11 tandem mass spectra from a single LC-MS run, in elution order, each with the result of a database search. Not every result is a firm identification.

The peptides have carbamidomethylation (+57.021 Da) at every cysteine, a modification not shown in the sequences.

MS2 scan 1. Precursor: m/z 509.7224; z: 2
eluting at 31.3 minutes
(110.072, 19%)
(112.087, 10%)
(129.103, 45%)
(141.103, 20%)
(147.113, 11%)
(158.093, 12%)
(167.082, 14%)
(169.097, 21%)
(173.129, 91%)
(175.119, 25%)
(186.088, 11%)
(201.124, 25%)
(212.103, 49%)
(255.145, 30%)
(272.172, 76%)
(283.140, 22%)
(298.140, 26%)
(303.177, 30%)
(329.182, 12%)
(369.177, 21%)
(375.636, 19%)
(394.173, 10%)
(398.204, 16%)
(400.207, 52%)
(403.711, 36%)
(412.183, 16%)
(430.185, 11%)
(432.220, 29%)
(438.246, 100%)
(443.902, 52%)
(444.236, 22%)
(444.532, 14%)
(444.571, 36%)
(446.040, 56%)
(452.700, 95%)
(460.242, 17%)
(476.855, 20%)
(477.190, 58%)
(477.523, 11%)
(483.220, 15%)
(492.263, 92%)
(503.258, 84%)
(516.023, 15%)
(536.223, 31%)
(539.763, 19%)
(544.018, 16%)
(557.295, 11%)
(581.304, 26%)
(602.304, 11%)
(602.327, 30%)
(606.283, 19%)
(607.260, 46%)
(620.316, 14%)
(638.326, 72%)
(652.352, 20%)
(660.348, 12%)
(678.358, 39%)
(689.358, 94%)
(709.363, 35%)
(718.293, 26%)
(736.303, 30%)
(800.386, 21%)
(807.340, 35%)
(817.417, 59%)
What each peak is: 175.119: y(1), 272.172: y(2), 536.223: y(4), 607.260: y(5), 736.303: y(6), 807.340: y(7), 452.700: y(8)^2+, 212.103: b(3), 283.140: b(4), 412.183: b(5), 483.220: b(6), 158.093: y(1)-17, 255.145: y(2)-17, 438.246: y(4)-98, 638.326: y(6)-98, 718.293: y(6)-18, 709.363: y(7)-98, 403.711: y(8)-98^2+, 432.220: y(9)-98^2+, 394.173: b(5)-18, 298.140: int PAE, 369.177: int PAEA, 112.087: immonium R-17
Shortlist: {"GGPAEAPS(+79.97)PR": "almost certain"}
Calculated monoisotopic mass: 1017.4281 Da
Bonds covered: 7 of 9
Measured neutral mass: 1017.430 Da
Residues whose order the peaks leave open: P7-S8

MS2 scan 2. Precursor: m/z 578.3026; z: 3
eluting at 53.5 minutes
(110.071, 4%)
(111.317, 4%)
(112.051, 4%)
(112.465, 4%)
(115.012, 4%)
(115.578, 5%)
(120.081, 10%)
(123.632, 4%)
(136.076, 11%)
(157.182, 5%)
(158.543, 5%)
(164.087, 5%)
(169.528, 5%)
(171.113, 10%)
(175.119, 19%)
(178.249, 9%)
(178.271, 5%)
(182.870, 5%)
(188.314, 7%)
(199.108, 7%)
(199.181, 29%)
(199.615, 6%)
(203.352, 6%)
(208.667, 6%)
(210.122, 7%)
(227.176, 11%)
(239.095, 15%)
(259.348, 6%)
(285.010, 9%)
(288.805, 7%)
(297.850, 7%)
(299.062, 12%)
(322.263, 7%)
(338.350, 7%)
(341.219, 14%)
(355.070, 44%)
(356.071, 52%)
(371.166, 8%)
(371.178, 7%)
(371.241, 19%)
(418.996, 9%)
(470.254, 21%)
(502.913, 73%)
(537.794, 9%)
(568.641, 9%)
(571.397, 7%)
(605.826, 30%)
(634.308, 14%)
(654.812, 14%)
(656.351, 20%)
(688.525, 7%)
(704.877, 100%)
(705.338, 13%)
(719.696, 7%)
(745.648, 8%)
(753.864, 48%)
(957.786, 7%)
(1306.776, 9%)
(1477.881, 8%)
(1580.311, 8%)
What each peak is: 175.119: y(1), 371.241: y(3), 654.812: y(11)^2+, 705.338: y(12)^2+, 753.864: y(13)^2+, 502.913: y(13)^3+, 227.176: b(2), 605.826: y(11)-98^2+, 656.351: y(12)-98^2+, 704.877: y(13)-98^2+, 199.181: a(2), 110.071: immonium H
Shortlist: {"LLPTGPPHREPS(+79.97)PVR": "highly likely"}
Calculated monoisotopic mass: 1731.8822 Da
Bonds covered: 5 of 14
Measured neutral mass: 1731.886 Da
Residues whose order the peaks leave open: G5-S12, P13-V14

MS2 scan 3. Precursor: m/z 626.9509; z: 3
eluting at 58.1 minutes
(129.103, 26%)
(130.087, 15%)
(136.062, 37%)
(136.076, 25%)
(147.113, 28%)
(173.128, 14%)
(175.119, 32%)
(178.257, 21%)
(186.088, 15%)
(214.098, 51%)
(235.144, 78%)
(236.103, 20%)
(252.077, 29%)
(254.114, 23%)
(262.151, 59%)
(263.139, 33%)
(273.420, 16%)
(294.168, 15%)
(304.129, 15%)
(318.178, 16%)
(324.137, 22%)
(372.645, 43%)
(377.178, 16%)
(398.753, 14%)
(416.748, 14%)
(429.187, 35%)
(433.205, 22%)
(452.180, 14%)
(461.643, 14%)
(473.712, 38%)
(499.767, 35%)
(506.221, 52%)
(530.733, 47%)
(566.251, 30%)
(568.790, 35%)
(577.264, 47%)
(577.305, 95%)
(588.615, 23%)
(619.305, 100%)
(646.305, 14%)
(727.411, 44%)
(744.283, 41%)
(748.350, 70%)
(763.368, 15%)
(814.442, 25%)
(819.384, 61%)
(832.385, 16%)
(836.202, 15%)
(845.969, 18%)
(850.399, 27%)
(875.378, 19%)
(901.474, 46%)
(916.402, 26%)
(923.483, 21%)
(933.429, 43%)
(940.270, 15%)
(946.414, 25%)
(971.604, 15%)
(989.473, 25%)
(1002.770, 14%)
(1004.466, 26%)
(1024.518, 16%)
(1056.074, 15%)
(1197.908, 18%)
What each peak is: 175.119: y(1), 262.151: y(2), 377.178: y(3), 506.221: y(4), 619.305: y(5), 748.350: y(6), 819.384: y(7), 933.429: y(8), 1004.466: y(9), 294.168: b(2), 875.378: b(7), 946.414: b(8), 473.712: b(8)^2+, 530.733: b(9)^2+, 566.251: b(10)^2+, 916.402: y(8)-17, 744.283: b(6)-18, 372.645: b(6)-18^2+, 429.187: b(7)-18^2+, 186.088: int AN
Shortlist: {"RHS(+79.97)DVSLANAELEDSR": "highly likely", "RHSDVS(+79.97)LANAELEDSR": "less likely"}
These differ only in where the modification sits.
Calculated monoisotopic mass: 1877.8269 Da
Bonds covered: 10 of 15
Measured neutral mass: 1877.831 Da
Residues whose order the peaks leave open: R1-H2, S3-L7

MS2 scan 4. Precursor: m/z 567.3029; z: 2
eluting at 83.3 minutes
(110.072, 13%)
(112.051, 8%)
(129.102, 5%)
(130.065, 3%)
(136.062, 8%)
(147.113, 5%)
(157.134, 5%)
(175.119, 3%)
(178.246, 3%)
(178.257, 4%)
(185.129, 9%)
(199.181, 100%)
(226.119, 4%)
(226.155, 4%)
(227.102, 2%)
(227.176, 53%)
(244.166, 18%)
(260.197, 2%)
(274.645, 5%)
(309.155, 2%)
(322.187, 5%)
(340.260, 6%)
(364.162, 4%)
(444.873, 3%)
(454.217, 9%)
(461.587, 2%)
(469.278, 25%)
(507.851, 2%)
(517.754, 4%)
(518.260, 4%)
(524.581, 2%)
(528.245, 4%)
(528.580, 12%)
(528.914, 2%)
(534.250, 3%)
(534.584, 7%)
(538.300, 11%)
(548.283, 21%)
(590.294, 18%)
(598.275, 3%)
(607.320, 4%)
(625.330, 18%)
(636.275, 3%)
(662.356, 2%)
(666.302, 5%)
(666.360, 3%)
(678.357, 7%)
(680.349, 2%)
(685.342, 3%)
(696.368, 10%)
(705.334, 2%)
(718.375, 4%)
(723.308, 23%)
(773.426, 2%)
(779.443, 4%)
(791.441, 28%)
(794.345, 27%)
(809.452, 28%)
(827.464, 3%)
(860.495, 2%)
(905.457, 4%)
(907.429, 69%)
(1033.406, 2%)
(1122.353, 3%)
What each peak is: 147.113: y(1), 244.166: y(2), 469.278: y(4), 636.275: y(5), 723.308: y(6), 794.345: y(7), 907.429: y(8), 454.217: y(8)^2+, 227.176: b(2), 340.260: b(3), 129.102: y(1)-18, 226.155: y(2)-18, 538.300: y(5)-98, 625.330: y(6)-98, 696.368: y(7)-98, 809.452: y(8)-98, 199.181: a(2), 157.134: int LA-28, 185.129: int LA, 226.119: int PQ
Shortlist: {"LILASS(+79.97)PQPK": "almost certain"}
Calculated monoisotopic mass: 1132.5893 Da
Bonds covered: 7 of 9
Measured neutral mass: 1132.591 Da
Residues whose order the peaks leave open: P7-Q8

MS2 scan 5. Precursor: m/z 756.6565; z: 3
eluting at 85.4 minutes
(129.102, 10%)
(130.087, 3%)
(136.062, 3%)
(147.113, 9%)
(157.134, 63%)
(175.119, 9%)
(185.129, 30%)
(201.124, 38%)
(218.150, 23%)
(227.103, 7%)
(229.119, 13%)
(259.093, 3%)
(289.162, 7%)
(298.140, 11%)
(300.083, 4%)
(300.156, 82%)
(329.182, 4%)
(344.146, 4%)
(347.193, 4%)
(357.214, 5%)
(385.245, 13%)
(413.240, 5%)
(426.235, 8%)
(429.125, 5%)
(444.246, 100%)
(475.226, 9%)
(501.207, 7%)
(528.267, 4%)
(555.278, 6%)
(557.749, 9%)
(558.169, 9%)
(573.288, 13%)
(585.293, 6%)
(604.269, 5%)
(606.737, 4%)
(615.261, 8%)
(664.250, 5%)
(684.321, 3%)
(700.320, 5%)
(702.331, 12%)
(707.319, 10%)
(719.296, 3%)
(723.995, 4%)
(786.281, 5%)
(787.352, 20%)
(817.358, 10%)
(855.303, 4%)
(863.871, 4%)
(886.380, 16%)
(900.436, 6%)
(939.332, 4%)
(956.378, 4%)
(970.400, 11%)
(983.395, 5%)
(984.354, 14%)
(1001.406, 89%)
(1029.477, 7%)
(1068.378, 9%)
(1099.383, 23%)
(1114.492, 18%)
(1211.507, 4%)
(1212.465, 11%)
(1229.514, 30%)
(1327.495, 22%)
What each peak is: 175.119: y(1), 585.293: y(4), 700.320: y(5), 787.352: y(6), 900.436: y(7), 1029.477: y(8), 956.378: y(16)^2+, 357.214: b(3), 444.246: b(4), 863.871: y(15)-98^2+, 426.235: b(4)-18, 723.995: precursor-98^3+
Shortlist: {"KEVSPDSS(+79.97)EAEELSDCLHR": "about even", "KEVSPDS(+79.97)SEAEELSDCLHR": "less likely"}
These differ only in where the modification sits.
Measured neutral mass: 2266.948 Da

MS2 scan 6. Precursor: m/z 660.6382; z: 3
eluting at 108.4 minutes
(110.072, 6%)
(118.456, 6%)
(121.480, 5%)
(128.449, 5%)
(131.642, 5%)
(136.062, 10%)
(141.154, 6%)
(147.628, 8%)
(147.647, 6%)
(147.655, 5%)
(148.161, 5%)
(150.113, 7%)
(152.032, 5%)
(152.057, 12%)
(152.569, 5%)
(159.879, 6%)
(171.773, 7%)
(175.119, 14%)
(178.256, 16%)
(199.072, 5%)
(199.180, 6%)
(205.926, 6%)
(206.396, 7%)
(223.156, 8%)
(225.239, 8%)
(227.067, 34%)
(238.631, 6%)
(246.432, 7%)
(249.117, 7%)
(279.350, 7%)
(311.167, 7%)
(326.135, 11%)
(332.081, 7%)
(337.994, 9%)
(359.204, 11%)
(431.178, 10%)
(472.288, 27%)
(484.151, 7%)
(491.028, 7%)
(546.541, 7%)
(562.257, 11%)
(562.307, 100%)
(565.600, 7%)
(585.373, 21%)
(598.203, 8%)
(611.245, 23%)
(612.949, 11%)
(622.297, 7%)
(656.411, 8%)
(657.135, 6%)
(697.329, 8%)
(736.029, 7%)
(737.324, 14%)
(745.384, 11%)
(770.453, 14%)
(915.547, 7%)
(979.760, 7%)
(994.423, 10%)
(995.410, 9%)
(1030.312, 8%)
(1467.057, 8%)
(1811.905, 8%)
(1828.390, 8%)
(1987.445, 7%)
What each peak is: 175.119: y(1), 359.204: y(3), 472.288: y(4), 585.373: y(5), 656.411: y(6), 770.453: y(7), 110.072: immonium H
Shortlist: {"SGQSFHGNS(+79.97)EVNAILSPR": "about even", "SGQS(+79.97)FHGNSEVNAILSPR": "less likely", "S(+79.97)GQSFHGNSEVNAILSPR": "less likely"}
These differ only in where the modification sits.
Measured neutral mass: 1978.893 Da

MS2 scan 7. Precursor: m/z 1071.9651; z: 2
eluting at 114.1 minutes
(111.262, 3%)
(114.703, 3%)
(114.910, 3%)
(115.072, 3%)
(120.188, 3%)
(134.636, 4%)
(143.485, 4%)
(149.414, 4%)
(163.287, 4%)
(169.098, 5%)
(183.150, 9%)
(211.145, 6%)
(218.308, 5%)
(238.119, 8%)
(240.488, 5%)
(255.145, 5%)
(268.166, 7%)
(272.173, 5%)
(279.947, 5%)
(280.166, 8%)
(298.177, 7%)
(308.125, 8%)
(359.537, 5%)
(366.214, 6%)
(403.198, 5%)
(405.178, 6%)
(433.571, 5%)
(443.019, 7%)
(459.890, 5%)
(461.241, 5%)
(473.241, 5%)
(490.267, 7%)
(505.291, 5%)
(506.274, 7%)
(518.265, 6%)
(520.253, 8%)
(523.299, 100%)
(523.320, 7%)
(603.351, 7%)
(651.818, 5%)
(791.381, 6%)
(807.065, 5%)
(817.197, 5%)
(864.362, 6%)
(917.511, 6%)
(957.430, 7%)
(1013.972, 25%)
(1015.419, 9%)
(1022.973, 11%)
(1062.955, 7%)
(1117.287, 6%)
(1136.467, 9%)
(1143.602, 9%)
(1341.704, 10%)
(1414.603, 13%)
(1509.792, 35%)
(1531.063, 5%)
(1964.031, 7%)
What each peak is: 272.173: y(2), 523.299: y(5), 864.362: y(8), 1136.467: y(11), 1015.419: y(19)^2+, 211.145: b(2), 298.177: b(3), 461.241: b(4), 518.265: b(5), 791.381: b(7), 255.145: y(2)-17, 506.274: y(5)-17, 1414.603: y(14)-98, 280.166: b(3)-18, 183.150: a(2), 490.267: a(5), 1022.973: precursor-98^2+, 1062.955: precursor-18^2+, 308.125: int SYG, 405.178: int PSYG
Shortlist: {"LPSYGLCESGNTSSS(+79.97)PPGPR": "more likely than not", "LPSYGLCESGNTS(+79.97)SSPPGPR": "less likely"}
These differ only in where the modification sits.
Measured neutral mass: 2141.916 Da

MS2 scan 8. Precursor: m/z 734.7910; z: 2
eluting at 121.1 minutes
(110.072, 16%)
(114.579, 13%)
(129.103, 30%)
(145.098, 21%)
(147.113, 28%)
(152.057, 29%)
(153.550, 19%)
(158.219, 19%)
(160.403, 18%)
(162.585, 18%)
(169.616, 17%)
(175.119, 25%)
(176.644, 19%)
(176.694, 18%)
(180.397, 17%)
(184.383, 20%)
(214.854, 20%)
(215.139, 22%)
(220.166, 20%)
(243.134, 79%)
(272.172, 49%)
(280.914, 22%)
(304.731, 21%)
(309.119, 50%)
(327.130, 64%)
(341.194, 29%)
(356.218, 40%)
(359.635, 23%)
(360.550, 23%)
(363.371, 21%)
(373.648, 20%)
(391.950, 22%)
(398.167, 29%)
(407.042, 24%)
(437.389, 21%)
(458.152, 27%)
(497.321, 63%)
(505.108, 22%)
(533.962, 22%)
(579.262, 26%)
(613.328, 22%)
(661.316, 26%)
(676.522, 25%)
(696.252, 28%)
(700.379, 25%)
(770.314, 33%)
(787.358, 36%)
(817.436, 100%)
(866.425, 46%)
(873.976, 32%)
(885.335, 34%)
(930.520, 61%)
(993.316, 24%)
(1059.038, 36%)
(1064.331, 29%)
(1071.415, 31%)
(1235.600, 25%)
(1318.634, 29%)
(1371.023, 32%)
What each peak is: 175.119: y(1), 272.172: y(2), 770.314: y(6), 885.335: y(7), 1071.415: y(8), 327.130: b(3), 398.167: b(4), 341.194: y(3)-98, 787.358: y(7)-98, 309.119: b(3)-18
Shortlist: {"(-17.03)-QNTAWDTETS(+79.97)PR": "highly likely"}
Calculated monoisotopic mass: 1467.5668 Da
Bonds covered: 6 of 11
Measured neutral mass: 1467.567 Da
Residues whose order the peaks leave open: Q1-T3, T7-S10

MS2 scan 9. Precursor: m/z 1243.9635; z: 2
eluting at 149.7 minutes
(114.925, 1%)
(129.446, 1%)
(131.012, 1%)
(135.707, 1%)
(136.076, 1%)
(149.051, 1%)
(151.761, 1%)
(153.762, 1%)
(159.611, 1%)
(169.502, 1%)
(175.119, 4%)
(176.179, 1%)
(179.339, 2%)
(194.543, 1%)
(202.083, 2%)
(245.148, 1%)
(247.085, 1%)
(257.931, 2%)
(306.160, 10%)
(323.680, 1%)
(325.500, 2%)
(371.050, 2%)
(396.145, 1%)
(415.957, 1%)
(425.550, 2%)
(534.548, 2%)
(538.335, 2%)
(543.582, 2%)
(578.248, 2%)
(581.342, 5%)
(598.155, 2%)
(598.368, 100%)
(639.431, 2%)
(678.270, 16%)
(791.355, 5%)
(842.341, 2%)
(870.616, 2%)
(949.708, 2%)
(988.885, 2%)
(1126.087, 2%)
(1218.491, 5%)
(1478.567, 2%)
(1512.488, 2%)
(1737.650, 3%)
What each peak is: 175.119: y(1), 306.160: y(2), 678.270: y(5), 791.355: y(6), 202.083: b(2), 1218.491: y(11)-98, 1478.567: y(13)-98, 1737.650: y(16)-98, 136.076: immonium Y
Shortlist: {"SNSSYLGSDEMGS(+79.97)GDELPCDMR": "highly likely"}
Calculated monoisotopic mass: 2485.9073 Da
Bonds covered: 5 of 21
Measured neutral mass: 2485.912 Da
Residues whose order the peaks leave open: S1-N2, S3-E16, P18-D20

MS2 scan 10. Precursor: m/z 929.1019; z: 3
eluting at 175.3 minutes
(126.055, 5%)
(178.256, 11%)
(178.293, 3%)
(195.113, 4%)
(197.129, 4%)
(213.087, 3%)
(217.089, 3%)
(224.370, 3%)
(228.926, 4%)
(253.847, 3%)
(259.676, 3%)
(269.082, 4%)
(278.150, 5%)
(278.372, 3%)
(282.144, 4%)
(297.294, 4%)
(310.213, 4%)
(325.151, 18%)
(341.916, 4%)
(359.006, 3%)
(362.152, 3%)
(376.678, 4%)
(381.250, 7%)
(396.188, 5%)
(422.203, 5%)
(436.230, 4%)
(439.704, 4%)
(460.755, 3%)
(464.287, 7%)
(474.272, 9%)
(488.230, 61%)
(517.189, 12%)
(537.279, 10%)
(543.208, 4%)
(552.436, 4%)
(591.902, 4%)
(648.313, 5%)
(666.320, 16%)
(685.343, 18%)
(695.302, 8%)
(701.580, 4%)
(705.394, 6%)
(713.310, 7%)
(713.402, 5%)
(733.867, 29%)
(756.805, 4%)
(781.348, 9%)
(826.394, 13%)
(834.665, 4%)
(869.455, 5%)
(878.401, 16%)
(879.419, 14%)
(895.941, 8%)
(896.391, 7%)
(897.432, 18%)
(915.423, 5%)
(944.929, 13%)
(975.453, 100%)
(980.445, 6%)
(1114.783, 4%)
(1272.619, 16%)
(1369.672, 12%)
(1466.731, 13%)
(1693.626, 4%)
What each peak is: 436.230: y(4), 537.279: y(5), 666.320: y(6), 781.348: y(7), 878.401: y(8), 439.704: y(8)^2+, 975.453: y(9), 488.230: y(9)^2+, 1272.619: y(12), 1369.672: y(13), 685.343: y(13)^2+, 1466.731: y(14), 733.867: y(14)^2+, 944.929: y(18)^2+, 980.445: y(19)^2+, 517.189: b(6), 713.310: b(8), 826.394: b(9), 897.432: b(10), 648.313: y(6)-18, 325.151: y(6)-17^2+, 895.941: y(18)-98^2+, 695.302: b(8)-18, 879.419: b(10)-18, 195.113: int PP, 197.129: int PV, 213.087: int DP, 282.144: int PPS, 310.213: int PVL, 381.250: int PVLA
Shortlist: {"AGSGEDPVLAPSGT(+79.97)PPPSIPPDETFGGR": "more likely than not", "AGSGEDPVLAPS(+79.97)GTPPPSIPPDETFGGR": "less likely"}
These differ only in where the modification sits.
Measured neutral mass: 2784.284 Da

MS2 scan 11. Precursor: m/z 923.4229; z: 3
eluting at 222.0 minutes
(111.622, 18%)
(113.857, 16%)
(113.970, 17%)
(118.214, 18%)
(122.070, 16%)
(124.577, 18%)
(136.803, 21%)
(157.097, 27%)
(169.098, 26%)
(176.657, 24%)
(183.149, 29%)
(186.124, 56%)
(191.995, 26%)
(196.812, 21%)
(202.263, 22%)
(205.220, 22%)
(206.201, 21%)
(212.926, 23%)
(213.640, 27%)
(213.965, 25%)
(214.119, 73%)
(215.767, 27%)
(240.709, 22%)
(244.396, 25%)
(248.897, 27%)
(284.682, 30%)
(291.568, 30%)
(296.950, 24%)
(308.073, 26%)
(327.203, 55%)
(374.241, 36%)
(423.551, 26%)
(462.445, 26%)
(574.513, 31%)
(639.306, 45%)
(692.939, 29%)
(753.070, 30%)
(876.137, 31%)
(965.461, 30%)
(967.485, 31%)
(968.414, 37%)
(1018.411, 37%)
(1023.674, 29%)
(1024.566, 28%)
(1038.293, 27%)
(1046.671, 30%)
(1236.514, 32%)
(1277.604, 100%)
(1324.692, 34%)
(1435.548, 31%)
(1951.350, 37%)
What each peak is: 965.461: y(8), 1277.604: y(11), 639.306: y(11)^2+, 214.119: b(2), 327.203: b(3), 186.124: a(2)
Shortlist: {"NVIPDT(+79.97)PPST(+79.97)PLVPSQTSSEWDIK": "less likely", "NVIPDT(+79.97)PPS(+79.97)TPLVPSQTSSEWDIK": "less likely", "NVIPDTPPS(+79.97)T(+79.97)PLVPSQTSSEWDIK": "less likely"}
These differ only in where the modification sits.
Measured neutral mass: 2767.247 Da

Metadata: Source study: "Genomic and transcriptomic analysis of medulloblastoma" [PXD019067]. Sample source (organism): Mus musculus. The protease here was trypsin. Spectra from LTQ Orbitrap Elite.